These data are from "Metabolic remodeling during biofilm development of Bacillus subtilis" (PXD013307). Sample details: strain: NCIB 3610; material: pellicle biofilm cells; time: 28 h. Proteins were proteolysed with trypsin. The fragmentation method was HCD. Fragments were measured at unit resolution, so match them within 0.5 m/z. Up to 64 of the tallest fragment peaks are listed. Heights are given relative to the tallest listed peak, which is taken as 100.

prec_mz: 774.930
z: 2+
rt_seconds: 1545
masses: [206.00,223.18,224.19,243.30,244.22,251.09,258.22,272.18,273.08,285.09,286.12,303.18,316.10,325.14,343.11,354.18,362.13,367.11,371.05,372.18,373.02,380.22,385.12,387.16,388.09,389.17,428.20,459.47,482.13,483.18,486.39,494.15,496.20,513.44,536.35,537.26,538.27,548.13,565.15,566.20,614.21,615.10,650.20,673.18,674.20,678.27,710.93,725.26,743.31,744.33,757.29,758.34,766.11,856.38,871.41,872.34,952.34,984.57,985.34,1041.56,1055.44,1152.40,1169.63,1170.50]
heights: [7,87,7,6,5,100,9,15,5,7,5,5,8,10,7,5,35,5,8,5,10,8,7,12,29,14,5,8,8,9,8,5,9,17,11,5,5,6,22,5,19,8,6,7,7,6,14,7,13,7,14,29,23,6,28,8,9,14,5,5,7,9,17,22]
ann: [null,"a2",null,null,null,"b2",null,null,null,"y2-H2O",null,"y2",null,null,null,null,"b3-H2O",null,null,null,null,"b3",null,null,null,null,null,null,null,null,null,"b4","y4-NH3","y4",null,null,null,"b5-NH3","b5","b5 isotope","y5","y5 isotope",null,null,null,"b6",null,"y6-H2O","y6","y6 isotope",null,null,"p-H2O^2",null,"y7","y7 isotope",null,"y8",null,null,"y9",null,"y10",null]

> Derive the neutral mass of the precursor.
That works out to 1547.845 Da: (m/z − 1.00728) × 2.

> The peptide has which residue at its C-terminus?
Lysine, i.e. K.

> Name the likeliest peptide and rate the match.
HLENAIQETPLRK
Reliability: high
Runners-up: -